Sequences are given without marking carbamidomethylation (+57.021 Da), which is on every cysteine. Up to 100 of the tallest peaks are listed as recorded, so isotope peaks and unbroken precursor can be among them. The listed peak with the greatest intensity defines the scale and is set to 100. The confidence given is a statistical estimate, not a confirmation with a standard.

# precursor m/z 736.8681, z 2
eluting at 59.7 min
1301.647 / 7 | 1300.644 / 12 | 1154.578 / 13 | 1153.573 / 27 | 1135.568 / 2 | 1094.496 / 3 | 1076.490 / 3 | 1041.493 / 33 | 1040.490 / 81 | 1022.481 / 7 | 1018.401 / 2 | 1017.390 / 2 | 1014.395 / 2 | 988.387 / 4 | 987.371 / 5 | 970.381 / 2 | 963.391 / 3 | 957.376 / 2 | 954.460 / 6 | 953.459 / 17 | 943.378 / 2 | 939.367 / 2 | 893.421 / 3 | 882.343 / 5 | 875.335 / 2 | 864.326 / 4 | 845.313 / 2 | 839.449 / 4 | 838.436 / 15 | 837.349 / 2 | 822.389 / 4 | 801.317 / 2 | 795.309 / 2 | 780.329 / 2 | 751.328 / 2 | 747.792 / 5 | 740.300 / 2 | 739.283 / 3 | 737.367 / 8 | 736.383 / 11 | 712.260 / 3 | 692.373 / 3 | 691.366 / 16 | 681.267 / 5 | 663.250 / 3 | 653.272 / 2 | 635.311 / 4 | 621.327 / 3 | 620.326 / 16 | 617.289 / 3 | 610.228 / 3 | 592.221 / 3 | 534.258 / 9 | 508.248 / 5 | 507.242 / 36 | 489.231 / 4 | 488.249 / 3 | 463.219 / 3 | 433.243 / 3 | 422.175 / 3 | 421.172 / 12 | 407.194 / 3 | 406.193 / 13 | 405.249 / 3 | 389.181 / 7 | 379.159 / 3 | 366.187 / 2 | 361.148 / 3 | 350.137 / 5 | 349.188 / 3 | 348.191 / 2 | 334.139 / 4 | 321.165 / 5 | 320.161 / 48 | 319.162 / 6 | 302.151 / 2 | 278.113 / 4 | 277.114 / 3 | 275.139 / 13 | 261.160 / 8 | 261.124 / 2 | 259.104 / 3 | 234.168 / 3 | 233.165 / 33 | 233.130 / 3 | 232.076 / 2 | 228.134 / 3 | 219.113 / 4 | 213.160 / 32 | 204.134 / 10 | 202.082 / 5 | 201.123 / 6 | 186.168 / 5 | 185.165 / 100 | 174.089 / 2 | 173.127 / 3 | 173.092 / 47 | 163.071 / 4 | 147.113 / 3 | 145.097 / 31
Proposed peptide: TAFISDFAITSDGK - 0.99
PTMs: none
Formula: C66H101N15O23
Calculated monoisotopic mass: 1471.7195 Da
Mass error: +1.5 ppm
Cleavages seen: 12 of 13
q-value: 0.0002
Protein's organism: Mus musculus
Observed mass: 1471.722 Da
Assignments: 147.113 [y1 +K], 204.134 [y2 +G], 319.162 [y3 +D], 406.193 [y4 +S], 507.242 [y5 +T], 620.326 [y6 +I], 691.366 [y7 +A], 838.436 [y8 +F], 953.459 [y9 +D], 1040.490 [y10 +S], 1153.573 [y11 +I], 1300.644 [y12 +F], 173.092 [b2 +TA], 320.161 [b3 +F], 433.243 [b4 +I], 635.311 [b6 +SD], 489.231 [y5-H2O], 1022.481 [y10-H2O], 1135.568 [y11-H2O], 302.151 [b3-H2O], 617.289 [b6-H2O], 145.097 [a2], 405.249 [a4], 173.127 [internal IS-CO], 201.123 [internal IS], 219.113 [internal AF], 233.165 [internal FI-CO], 261.160 [internal FI], 334.139 [internal DFA], 348.191 [internal FIS], 350.137 [internal SDF], 421.172 [internal SDFA], 463.219 [internal FISD], 234.168 [internal FI-CO isotope], 321.165 [b3 isotope], 407.194 [y4 isotope], 422.175 [internal SDFA isotope], 508.248 [y5 isotope], 621.327 [y6 isotope], 692.373 [y7 isotope], 954.460 [y9 isotope], 1041.493 [y10 isotope], 1154.578 [y11 isotope], 1301.647 [y12 isotope]

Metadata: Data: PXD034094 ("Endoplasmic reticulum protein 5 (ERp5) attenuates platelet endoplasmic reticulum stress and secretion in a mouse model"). Sampled organism(s): Mus musculus. The study asks how loss of the intracellular protein disulphide isomerase ERp5 (Pdia6) affects platelet ER stress and secretion, using mice with a platelet-specific ERp5 knockout (Pf4Cre+/ERp5fl/fl) and wild-type controls. Platelet lysates and thrombin-activated releasates were profiled by label-free proteomics. Sample conditions: genotype: wild type; material: platelet releasate; treatment: thrombin 0.5 U/ml; time: 5 min; sex: male. The proteins were cleaved with trypsin. These are HCD spectra acquired on Q Exactive HF.